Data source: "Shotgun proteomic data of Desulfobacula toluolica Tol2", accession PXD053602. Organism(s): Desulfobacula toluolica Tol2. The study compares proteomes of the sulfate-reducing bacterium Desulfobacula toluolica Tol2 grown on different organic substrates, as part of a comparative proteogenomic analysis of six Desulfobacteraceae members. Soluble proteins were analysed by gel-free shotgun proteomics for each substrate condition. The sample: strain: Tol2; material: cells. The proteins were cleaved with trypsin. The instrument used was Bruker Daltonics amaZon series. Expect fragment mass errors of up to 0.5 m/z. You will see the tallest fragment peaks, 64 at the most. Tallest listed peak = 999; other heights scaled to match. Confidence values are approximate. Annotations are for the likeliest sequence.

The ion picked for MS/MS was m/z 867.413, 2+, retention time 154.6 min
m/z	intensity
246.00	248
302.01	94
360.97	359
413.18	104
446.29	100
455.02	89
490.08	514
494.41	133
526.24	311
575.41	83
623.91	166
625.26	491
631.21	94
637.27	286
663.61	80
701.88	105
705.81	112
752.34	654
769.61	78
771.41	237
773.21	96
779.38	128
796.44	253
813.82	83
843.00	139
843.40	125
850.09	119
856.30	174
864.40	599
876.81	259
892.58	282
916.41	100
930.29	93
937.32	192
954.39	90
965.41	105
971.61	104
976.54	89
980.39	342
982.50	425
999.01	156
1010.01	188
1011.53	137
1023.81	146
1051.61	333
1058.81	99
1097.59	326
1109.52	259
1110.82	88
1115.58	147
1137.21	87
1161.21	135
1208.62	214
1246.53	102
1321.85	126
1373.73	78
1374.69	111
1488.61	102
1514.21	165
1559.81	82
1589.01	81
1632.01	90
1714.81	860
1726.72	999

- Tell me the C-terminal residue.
  That is arginine (R).

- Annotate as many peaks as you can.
  246.00 -> y2, 360.97 -> y3, 413.18 -> b4, 490.08 -> y4, 526.24 -> b5, 625.26 -> b6, 637.27 -> y5, 752.34 -> y6, 980.39 -> y8, 982.50 -> b9, 1097.59 -> b10, 1109.52 -> y9, 1208.62 -> y10, 1373.73 -> b12, 1488.61 -> b13, 1559.81 -> b14

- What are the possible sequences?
  1. LADLLVEDLDFEDAR (prob. 99%)

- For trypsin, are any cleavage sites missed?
  No site was missed.